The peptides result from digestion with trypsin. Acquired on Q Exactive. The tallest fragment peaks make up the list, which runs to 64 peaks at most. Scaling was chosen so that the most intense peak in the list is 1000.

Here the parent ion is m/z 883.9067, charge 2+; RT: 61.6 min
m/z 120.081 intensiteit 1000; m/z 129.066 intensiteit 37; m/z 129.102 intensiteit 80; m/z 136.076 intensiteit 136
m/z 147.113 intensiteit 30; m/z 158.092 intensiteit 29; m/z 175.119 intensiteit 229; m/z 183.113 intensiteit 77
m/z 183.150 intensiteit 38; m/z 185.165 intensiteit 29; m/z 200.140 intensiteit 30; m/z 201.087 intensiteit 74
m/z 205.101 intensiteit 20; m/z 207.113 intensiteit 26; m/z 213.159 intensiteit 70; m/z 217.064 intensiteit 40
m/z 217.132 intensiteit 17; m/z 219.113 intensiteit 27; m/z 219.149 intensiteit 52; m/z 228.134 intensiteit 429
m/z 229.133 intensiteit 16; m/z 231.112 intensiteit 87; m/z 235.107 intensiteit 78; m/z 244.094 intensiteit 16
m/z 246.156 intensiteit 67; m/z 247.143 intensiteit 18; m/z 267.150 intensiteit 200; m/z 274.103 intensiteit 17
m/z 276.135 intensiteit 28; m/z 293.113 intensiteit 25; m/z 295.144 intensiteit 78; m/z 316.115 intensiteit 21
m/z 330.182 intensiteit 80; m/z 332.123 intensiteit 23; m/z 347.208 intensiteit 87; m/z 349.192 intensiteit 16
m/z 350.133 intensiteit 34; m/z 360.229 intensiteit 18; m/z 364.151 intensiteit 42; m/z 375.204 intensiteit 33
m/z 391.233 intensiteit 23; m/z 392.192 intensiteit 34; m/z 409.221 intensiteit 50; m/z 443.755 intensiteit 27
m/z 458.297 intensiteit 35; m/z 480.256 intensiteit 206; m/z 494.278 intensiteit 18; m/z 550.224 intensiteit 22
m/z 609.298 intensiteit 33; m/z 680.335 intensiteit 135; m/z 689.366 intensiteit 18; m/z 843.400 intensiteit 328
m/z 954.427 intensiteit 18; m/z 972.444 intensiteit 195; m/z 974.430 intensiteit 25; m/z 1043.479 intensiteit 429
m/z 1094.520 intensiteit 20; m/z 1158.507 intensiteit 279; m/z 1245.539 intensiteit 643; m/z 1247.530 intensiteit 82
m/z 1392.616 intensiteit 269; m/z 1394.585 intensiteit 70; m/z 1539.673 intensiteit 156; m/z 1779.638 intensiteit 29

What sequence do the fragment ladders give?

Since the precursor at m/z 883.9067 has charge 2+, its neutral mass is 1765.799 Da.

Beginning at water plus a proton (19.018), read the y ions from the C-terminus:
y1 175.119: +156.101 = R
y2 246.156: +71.037 = A
y3 409.221: +163.065 = Y
y4 480.256: +71.035 = A
y6 680.335: +200.079 = tentatively A + E, order unknown
y7 843.400: +163.065 = Y
y8 972.444: +129.044 = E
y9 1043.479: +71.035 = A
y11 1245.539: +202.060 = tentatively A + M, or D + S, order unknown
y12 1392.616: +147.077 = F
y13 1539.673: +147.057 = F
Subtracting the last y ion from MH+: 227.13 = tentatively A + R, or L/I + N, or Q + V, order unknown

b-ion ladder, read starting at the N-terminus, from a single proton (1.007):
b(n) 129.066: +128.059 = tentatively Q, or A + G, order unknown
b(n) 228.134: +99.068 = V
b(n) 375.204: +147.070 = F
b(n) 609.298: +234.094 = tentatively A + Y, or F + S, or H + P, order unknown
b(n) 1158.507: +549.209 = an unresolved gap

Across the two ladders, b 609.298 to the complement of y 1245.539: 87.02 = S
Across the two ladders, b 609.298 to the complement of y 1043.479: 115.04 = D
Across the two ladders, b 1158.507 to the complement of y 680.335: 71.03 = A
Across the two ladders, b 1158.507 to the complement of y 480.256: 129.05 = E

From these steps alone: <128.059>VFFSDAEYAEAYAR.

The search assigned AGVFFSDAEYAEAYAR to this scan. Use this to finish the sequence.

128.059: AG, 128.059 by calculation
Total: 1765.795 Da calculated, 1765.799 Da from the precursor.

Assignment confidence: near certain
Ion assignments: 175.119 [y1]; 246.156 [y2]; 409.221 [y3]; 480.256 [y4]; 680.335 [y6]; 843.400 [y7]; 972.444 [y8]; 1043.479 [y9]; 1245.539 [y11]; 1392.616 [y12]; 1539.673 [y13]; 129.066 [b2]; 228.134 [b3]; 375.204 [b4]; 609.298 [b6]; 1158.507 [b11]; 158.092 [y1-NH3]; 229.133 [y2-NH3]; 392.192 [y3-NH3]; 954.427 [y8-H2O]; 200.140 [a3]; 347.208 [a4]; 201.087 [int(AE)]; 207.113 [int(FS-CO)]; 219.149 [int(VF-CO)]; 235.107 [int(FS)]; 247.143 [int(VF)]; 267.150 [int(FF-CO)]; 274.103 [int(SDA)]; 293.113 [int(EY)]; 295.144 [int(FF)]; 316.115 [int(DAE)]; 332.123 [int(FSD-H2O)]; 350.133 [int(FSD)]; 364.151 [int(AEY)]; 120.081 [imm F]; 136.076 [imm Y]